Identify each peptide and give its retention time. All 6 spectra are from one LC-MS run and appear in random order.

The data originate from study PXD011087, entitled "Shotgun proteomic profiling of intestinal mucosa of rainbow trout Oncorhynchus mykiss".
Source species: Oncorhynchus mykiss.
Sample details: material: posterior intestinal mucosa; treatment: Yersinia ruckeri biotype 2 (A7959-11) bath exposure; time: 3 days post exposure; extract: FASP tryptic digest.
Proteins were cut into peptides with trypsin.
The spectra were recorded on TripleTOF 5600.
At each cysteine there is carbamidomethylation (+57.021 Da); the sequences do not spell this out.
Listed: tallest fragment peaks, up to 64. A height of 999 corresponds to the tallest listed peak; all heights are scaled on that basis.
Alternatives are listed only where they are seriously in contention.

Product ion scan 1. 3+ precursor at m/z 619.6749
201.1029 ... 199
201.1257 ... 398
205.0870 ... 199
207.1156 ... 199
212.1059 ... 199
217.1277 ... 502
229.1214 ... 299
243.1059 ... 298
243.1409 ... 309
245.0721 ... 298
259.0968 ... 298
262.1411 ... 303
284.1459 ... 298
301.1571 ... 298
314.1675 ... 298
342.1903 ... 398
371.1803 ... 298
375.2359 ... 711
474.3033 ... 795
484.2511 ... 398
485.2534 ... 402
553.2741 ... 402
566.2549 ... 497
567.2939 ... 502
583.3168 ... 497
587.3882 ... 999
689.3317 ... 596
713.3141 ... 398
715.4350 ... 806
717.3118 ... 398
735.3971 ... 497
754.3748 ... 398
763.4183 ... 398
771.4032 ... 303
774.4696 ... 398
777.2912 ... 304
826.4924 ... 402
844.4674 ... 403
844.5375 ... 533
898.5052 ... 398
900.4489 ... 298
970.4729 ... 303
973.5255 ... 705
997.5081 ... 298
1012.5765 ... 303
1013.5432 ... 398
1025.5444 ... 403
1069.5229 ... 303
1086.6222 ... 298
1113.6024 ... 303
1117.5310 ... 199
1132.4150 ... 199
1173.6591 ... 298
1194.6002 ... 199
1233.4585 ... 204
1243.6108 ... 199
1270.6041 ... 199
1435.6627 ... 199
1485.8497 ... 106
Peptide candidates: {"LQNQVTSLEEQLVSLR": "99%"}
Fragment matches: 375.2359 y3, 474.3033 y4, 484.2511 b4, 583.3168 b5, 587.3882 y5, 715.4350 y6, 754.3748 b7-NH3, 771.4032 b7, 826.4924 y7-H2O, 973.5255 y8, 1013.5432 b9, 1086.6222 y9, 1173.6591 y10, 1270.6041 b11
Recorded at 73.1 min

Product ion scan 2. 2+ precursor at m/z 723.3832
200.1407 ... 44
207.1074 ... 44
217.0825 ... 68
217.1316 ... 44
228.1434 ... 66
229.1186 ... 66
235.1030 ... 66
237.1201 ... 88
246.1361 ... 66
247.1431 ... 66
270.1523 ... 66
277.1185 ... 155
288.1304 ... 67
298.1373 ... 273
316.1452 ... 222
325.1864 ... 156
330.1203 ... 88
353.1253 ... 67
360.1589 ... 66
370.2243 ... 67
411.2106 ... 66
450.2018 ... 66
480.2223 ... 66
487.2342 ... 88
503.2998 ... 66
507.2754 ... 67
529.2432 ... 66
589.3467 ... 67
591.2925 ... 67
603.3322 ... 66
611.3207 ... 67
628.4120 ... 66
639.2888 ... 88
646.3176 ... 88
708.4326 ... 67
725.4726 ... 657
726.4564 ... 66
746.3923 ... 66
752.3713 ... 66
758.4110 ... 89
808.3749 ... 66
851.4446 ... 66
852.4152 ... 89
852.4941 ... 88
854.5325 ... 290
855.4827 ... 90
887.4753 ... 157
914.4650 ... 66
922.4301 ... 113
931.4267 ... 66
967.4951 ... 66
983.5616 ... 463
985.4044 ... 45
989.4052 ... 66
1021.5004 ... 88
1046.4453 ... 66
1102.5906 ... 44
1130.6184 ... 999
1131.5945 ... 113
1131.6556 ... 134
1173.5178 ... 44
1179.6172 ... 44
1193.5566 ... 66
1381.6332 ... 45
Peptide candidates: {"DTVFEEPINILR": "99%"}
Fragment matches: 217.0825 b2, 298.1373 b3-H2O, 316.1452 b3, 325.1864 int. PIN, 628.4120 y5, 708.4326 y6-NH3, 725.4726 y6, 931.4267 b8, 983.5616 y8, 1130.6184 y9
Recorded at 71.8 min

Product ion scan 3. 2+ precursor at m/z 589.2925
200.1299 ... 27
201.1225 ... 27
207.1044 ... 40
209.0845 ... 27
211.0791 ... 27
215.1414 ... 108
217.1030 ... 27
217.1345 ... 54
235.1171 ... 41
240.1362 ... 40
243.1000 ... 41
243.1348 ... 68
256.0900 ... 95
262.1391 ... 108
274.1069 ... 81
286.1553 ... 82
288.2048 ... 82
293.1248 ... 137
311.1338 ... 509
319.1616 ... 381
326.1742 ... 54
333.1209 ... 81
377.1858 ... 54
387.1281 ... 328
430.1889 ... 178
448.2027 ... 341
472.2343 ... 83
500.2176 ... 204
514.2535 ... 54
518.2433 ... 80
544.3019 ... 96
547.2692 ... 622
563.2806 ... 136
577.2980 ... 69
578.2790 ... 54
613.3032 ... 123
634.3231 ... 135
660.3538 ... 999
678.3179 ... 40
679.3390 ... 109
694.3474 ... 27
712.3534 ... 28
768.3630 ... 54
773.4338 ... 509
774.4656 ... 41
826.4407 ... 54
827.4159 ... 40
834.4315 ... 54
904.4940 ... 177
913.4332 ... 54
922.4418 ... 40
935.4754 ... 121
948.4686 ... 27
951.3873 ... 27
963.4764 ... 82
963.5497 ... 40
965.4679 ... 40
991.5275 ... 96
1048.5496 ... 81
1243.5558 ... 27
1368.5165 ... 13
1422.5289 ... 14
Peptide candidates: {"EGSMLLVEGDK": "99%"}
Fragment matches: 256.0900 b3-H2O, 262.1391 y2, 274.1069 b3, 319.1616 y3, 387.1281 b4-H2O, 430.1889 y4-H2O, 448.2027 y4, 500.2176 b5-H2O, 547.2692 y5, 613.3032 b6-H2O, 660.3538 y6, 773.4338 y7, 904.4940 y8, 991.5275 y9, 1048.5496 y10
Recorded at 44.7 min

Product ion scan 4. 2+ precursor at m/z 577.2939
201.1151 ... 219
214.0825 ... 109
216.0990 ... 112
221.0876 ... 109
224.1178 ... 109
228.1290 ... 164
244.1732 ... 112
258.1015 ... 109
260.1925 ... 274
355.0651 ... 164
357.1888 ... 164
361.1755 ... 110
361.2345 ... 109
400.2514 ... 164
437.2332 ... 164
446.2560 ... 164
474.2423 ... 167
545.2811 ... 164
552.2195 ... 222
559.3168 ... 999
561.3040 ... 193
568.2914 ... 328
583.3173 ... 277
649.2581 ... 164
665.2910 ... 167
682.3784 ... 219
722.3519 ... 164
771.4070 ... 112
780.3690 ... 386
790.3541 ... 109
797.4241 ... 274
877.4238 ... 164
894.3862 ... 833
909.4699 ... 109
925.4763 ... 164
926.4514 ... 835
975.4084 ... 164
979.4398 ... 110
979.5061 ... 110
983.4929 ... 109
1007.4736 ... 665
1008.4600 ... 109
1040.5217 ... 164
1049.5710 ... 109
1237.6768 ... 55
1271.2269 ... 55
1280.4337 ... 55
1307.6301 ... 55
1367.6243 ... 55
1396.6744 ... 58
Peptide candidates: {"NIEDVHADIK": "99%"}
Fragment matches: 228.1290 b2, 260.1925 y2, 446.2560 y4, 568.2914 precursor-H2O²⁺, 583.3173 y5, 682.3784 y6, 780.3690 y7-NH3, 797.4241 y7, 894.3862 b8, 926.4514 y8, 1007.4736 b9
Recorded at 32.3 min

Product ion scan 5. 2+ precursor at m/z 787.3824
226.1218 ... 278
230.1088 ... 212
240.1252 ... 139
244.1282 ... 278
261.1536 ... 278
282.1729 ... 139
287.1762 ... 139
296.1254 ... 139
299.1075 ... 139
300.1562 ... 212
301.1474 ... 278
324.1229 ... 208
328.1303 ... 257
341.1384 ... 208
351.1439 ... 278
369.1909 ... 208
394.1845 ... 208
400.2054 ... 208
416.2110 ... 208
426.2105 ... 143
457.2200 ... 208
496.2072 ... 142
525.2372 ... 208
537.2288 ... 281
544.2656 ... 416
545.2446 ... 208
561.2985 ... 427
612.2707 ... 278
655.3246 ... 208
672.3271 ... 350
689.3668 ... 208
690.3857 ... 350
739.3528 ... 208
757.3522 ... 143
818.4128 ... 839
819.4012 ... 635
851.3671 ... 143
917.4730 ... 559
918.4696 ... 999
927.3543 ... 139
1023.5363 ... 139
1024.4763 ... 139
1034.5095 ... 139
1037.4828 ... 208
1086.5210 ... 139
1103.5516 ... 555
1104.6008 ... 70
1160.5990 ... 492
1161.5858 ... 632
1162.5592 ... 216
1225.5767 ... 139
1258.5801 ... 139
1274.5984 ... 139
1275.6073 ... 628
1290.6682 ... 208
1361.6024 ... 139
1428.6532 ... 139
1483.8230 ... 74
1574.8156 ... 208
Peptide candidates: {"GEINGWVEQQTANK": "99%"}
Fragment matches: 244.1282 y2-NH3, 261.1536 y2, 300.1562 b3, 416.2110 y4-NH3, 457.2200 int. NGWV, 544.2656 y5-NH3, 561.2985 y5, 672.3271 y6-NH3, 689.3668 y6, 739.3528 b7-NH3, 818.4128 y7, 917.4730 y8, 1086.5210 y9-NH3, 1103.5516 y9, 1274.5984 y11
Recorded at 45.8 min

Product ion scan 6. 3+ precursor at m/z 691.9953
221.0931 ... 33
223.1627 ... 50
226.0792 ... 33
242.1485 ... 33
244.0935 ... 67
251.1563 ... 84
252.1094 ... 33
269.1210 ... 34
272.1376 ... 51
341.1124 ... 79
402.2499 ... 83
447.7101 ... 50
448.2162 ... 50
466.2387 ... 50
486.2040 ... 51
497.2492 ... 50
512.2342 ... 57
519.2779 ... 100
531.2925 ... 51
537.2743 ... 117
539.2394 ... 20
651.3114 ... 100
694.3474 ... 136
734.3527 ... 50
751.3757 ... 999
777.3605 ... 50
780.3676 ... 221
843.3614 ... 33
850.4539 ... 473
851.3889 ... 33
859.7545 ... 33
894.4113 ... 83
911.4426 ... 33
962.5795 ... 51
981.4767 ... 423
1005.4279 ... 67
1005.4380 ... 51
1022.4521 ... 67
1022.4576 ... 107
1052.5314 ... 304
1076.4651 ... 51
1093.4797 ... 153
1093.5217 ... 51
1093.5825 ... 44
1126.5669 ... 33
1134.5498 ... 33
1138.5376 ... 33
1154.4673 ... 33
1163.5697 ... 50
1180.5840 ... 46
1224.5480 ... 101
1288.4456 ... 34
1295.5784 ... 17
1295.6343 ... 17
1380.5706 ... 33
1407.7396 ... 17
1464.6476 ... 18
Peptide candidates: {"LHNTANENQAMVGYELNR": "99%"}
Fragment matches: 221.0931 int. GY, 244.0935 int. NE, 251.1563 b2, 252.1094 int. HN, 272.1376 y2-NH3, 402.2499 y3, 447.7101 b8²⁺, 448.2162 b8²⁺+i, 466.2387 b4, 519.2779 b5-H2O, 531.2925 y4, 537.2743 b5, 651.3114 b6, 694.3474 y5, 734.3527 y6-NH3, 751.3757 y6, 780.3676 b7, 850.4539 y7, 894.4113 b8, 981.4767 y8, 1005.4380 b9-NH3, 1022.4576 b9, 1052.5314 y9, 1076.4651 b10-NH3, 1093.5217 b10, 1163.5697 y10-NH3, 1180.5840 y10, 1224.5480 b11
Recorded at 42.0 min